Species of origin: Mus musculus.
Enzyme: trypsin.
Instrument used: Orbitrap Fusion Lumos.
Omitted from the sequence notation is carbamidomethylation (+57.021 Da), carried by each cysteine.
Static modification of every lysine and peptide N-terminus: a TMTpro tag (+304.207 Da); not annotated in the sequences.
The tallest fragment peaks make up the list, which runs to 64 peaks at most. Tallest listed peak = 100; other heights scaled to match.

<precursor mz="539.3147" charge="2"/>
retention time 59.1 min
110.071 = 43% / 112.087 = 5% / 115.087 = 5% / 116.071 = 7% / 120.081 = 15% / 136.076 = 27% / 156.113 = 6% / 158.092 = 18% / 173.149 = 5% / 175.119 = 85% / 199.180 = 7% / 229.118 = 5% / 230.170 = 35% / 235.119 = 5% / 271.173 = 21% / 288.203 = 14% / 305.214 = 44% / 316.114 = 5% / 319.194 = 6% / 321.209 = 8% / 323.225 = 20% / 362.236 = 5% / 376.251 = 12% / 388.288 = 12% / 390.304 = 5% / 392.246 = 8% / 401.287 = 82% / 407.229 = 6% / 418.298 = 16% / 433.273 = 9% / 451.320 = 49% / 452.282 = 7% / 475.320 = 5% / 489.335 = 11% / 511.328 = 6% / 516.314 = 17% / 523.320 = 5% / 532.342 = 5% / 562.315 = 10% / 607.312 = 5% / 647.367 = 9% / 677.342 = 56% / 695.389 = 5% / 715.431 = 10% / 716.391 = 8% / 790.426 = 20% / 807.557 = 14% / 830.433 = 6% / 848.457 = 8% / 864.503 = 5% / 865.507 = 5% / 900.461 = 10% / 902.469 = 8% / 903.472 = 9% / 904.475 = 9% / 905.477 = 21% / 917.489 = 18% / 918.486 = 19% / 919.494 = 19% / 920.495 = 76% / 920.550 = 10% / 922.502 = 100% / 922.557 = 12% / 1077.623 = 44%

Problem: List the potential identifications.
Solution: GAEDLLR (almost certain, 99%)

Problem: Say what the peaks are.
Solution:
m/z 112.087: imm(R-NH3)
m/z 158.092: y1-NH3
m/z 175.119: y1
m/z 271.173: y2-NH3
m/z 288.203: y2
m/z 305.214: cleaved tag
m/z 316.114: internal AED
m/z 362.236: b1
m/z 401.287: y3
m/z 433.273: b2
m/z 516.314: y4
m/z 562.315: b3
m/z 677.342: b4
m/z 716.391: y6
m/z 790.426: b5
m/z 1077.623: precursor